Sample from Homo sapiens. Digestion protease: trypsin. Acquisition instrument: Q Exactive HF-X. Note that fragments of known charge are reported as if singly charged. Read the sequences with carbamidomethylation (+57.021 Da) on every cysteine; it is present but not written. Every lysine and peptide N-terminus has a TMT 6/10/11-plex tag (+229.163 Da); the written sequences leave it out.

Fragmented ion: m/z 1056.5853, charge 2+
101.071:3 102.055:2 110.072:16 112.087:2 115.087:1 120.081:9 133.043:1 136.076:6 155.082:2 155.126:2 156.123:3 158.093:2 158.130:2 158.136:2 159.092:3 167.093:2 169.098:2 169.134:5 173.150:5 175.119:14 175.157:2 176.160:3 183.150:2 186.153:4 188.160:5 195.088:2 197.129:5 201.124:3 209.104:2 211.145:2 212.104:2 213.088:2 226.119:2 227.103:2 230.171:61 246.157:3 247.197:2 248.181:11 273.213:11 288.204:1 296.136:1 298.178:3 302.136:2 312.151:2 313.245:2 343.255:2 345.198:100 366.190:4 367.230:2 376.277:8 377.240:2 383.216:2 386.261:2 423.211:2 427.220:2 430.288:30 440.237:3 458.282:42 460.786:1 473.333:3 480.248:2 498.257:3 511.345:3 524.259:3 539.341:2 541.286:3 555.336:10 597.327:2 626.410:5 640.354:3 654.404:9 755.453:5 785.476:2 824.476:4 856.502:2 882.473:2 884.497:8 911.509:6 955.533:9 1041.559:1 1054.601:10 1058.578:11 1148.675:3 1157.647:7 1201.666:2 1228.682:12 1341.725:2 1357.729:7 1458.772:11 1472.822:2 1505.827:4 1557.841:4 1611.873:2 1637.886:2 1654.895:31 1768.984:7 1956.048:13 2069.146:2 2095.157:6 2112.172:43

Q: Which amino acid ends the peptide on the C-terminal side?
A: R, that is, arginine.

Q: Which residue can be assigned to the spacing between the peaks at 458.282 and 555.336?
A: The interval measures 97.054 and matches proline (P), residue mass 97.053.

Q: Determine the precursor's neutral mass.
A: It comes to 2111.156 Da, via (m/z − 1.00728) × 2.

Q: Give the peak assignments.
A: 175.119 is y1, 246.157 is y2, 383.216 is y3, 440.237 is y4, 541.286 is y5, 640.354 is y6, 824.476 is y8, 911.509 is y9, 1058.578 is y10, 1157.647 is y11, 1228.682 is y12, 1357.729 is y13, 1458.772 is y14, 1557.841 is y15, 1654.895 is y16, 345.198 is b1, 458.282 is b2, 555.336 is b3, 654.404 is b4, 755.453 is b5, 884.497 is b6, 955.533 is b7, 1054.601 is b8, 1201.666 is b9, 1472.822 is b12, 158.093 is y1-NH3, 366.190 is y3-NH3, 423.211 is y4-NH3, 524.259 is y5-NH3, 1041.559 is y10-NH3, 1341.725 is b11-H2O, 430.288 is a2, 626.410 is a4, 856.502 is a6, 2112.172 is precursor, 167.093 is internal GH-CO, 169.134 is internal PV-CO, 183.150 is internal LP-CO, 195.088 is internal GH, 197.129 is internal PV, 201.124 is internal VT, 209.104 is internal HA, 211.145 is internal LP, 296.136 is internal TGH, 298.178 is internal PVT, 302.136 is internal TEA, 427.220 is internal PVTE, 498.257 is internal PVTEA, 597.327 is internal PVTEAV, 102.055 is immonium E, 110.072 is immonium H, 112.087 is immonium R-NH3, 120.081 is immonium F, 230.171 is whole tag

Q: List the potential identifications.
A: DLPVTEAVFSALVTGHAR (prob. 99%)